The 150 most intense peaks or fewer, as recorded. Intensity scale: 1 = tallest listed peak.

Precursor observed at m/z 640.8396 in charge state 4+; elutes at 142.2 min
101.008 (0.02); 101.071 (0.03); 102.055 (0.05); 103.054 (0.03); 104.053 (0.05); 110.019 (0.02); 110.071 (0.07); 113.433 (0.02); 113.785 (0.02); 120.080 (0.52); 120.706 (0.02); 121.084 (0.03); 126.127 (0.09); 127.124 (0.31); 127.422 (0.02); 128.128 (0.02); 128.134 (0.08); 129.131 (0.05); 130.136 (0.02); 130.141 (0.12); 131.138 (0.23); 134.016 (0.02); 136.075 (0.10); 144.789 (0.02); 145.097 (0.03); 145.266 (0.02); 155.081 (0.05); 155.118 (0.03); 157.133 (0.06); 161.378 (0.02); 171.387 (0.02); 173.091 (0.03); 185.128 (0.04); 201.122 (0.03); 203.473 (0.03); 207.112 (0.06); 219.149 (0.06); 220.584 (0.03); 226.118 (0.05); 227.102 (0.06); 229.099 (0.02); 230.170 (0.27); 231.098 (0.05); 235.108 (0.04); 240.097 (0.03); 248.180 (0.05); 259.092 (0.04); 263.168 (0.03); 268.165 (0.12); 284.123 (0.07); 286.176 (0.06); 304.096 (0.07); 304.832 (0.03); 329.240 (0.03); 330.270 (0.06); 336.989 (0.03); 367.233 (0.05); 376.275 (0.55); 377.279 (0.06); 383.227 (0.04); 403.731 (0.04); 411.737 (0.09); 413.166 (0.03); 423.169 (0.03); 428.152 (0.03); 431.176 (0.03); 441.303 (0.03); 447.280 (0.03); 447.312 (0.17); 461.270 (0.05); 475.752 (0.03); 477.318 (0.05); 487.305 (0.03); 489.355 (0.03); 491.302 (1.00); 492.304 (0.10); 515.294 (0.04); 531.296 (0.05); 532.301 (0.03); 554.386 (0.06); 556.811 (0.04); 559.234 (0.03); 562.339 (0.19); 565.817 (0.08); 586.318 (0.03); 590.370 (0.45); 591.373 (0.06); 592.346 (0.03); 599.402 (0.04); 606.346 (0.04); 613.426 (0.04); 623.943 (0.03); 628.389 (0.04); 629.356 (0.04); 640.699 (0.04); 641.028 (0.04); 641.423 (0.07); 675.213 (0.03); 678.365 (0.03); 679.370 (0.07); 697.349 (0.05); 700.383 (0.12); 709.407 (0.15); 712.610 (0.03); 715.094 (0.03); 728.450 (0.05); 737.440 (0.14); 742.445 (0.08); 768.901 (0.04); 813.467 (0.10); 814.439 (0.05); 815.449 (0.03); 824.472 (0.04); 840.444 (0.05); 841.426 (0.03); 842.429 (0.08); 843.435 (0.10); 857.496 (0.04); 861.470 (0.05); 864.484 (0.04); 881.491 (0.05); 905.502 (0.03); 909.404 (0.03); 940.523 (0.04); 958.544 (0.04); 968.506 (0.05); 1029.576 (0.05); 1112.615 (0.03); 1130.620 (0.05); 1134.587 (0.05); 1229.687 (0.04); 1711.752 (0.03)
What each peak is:
imm(Q): 101.071
imm(E): 102.055
imm(M): 104.053
imm(F): 120.080
imm(F) isotope: 121.084
reporter ion: 126.127
reporter ion: 127.124
reporter ion: 128.128
reporter ion: 128.134
reporter ion: 129.131
reporter ion: 130.136
reporter ion: 130.141
reporter ion: 131.138
a2: 145.097
b2-H2O: 155.081
b2: 173.091
internal-TV: 201.122
internal-SF-CO: 207.112
tag ion: 230.170
internal-TE: 231.098
internal-SF: 235.108
internal-EE: 259.092
b3-H2O: 284.123
internal-MGD: 304.096
y1: 376.275
y1 isotope: 377.279
y5-H2O++: 403.731
b4-H2O: 413.166
b4: 431.176
y2: 491.302
y2 isotope: 492.304
b7++: 515.294
b8-H2O++: 556.811
b5: 559.234
b8++: 565.817
y3: 590.370
y3 isotope: 591.373
b9-H2O++: 606.346
b11-H2O++: 700.383
internal-EQLK[TMT6plex]: 728.450
y4: 737.440
y5: 824.472
y6: 881.491
b7: 1029.576
b8-H2O: 1112.615
b8: 1130.620
b9: 1229.687
Sequence: ATEEQLK[TMT6plex]TVMGDFGSFVDK[TMT6plex]
Chance of being right: 99%
Modified residues: a TMT 6/10/11-plex tag on K7 and a TMT 6/10/11-plex tag on K19; Molecular formula: C108[13C]8H184N24[15N]2O36S; Theoretical neutral mass: 2559.3296 Da; Explained intensity: 58%; Protein's organism: Felis catus

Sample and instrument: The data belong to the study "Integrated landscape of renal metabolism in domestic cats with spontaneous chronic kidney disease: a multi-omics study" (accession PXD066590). Sample species: Felis catus. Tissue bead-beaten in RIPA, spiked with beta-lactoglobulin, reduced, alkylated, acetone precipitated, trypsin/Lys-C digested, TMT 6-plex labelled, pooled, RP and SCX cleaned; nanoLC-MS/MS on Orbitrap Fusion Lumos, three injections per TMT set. Conditions of this sample: material: kidney medulla. Proteolytic enzyme: trypsin. Spectra from Orbitrap Fusion Lumos.